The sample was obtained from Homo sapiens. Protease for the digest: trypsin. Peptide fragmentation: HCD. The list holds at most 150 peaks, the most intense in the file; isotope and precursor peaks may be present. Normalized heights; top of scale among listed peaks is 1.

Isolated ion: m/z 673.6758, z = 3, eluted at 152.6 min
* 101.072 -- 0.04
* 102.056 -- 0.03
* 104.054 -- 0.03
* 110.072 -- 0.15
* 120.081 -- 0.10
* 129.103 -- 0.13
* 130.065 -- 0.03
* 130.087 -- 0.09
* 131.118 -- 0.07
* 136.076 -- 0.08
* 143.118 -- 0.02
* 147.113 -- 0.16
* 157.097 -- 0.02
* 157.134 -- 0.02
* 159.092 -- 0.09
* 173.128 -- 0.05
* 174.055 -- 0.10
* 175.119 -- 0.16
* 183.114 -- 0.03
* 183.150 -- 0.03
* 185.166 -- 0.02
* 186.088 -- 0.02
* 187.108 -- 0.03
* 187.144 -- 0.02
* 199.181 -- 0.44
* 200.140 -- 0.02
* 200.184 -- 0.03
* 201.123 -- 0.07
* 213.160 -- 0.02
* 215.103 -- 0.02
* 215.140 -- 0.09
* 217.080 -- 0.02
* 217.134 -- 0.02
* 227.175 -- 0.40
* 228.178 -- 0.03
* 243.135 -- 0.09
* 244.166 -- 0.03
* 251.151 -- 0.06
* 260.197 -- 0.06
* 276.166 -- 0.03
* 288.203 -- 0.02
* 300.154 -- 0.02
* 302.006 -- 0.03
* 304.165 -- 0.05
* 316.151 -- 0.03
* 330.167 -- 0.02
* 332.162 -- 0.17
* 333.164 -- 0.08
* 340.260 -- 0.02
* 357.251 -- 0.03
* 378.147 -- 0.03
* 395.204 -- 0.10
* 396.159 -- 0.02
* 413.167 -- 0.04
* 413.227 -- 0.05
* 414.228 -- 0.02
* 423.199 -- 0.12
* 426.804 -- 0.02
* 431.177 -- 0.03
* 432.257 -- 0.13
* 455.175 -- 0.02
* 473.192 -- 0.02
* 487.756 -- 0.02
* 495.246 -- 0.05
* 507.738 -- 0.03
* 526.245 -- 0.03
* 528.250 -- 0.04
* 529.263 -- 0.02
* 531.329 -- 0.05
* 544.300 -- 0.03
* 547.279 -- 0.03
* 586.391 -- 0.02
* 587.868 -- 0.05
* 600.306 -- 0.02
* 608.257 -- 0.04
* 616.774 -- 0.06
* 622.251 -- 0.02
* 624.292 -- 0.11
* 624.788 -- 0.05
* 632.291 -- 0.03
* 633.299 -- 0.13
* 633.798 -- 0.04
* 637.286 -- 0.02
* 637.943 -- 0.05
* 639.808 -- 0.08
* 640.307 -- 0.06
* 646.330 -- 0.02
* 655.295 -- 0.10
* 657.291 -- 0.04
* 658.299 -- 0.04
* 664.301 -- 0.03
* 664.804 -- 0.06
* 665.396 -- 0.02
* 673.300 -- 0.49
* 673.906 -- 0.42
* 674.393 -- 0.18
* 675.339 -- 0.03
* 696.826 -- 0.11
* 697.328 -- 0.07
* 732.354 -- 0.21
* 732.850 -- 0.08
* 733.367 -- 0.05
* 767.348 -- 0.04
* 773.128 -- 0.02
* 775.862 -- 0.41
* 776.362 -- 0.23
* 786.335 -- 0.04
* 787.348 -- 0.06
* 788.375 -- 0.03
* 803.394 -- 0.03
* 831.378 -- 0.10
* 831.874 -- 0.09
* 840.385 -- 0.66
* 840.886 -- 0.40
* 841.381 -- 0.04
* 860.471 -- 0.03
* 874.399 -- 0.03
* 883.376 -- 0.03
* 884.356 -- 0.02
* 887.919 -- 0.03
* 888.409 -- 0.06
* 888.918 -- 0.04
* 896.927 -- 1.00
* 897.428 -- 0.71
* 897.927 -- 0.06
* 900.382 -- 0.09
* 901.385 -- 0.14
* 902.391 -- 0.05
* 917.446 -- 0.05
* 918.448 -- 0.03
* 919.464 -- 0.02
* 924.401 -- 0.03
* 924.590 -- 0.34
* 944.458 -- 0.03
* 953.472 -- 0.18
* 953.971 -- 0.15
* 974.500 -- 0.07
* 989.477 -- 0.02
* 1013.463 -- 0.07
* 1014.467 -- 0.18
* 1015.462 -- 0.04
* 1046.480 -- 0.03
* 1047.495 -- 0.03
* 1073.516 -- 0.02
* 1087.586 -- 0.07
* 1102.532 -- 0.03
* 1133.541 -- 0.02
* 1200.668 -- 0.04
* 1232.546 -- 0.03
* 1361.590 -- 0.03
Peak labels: 175.119: y1; 432.257: y4; 547.279: y5; 675.339: y6; 732.354: y7; 803.394: y8; 917.446: y9; 639.808: y12^2; 696.826: y13^2; 775.862: y15^2; 840.385: y16^2; 896.927: y17^2; 953.472: y18^2; 227.175: b2; 340.260: b3; 767.348: y15-17^2; 831.378: y16-18^2; 887.919: y17-18^2; 888.409: y17-17^2; 944.458: y18-18^2; 199.181: a2; 186.088: AN internal; 215.140: IE-28 internal; 217.080: ES internal; 243.135: IE internal; 330.167: IES internal; 101.072: immonium Q; 102.056: immonium E; 200.184: a2+i; 228.178: b2+i; 640.307: y12^2+i; 697.328: y13^2+i; 776.362: y15^2+i; 831.874: y16-18^2+i; 840.886: y16^2+i; 841.381: y16^2+2i; 888.918: y17-17^2+i; 897.428: y17^2+i; 897.927: y17^2+2i; 918.448: y9+i; 953.971: y18^2+i
Interpretation: ILIESANPLENAGQDSAVR + a sodium ion in place of a proton (+21.982 Da) (site open)
Confidence in the match: 90%
Also possible: none
Protein match: Titin (TTN, Q8WZ42)
Location: 3986-4004
Taxon: Homo sapiens
Neutral mass: 2018.006 Da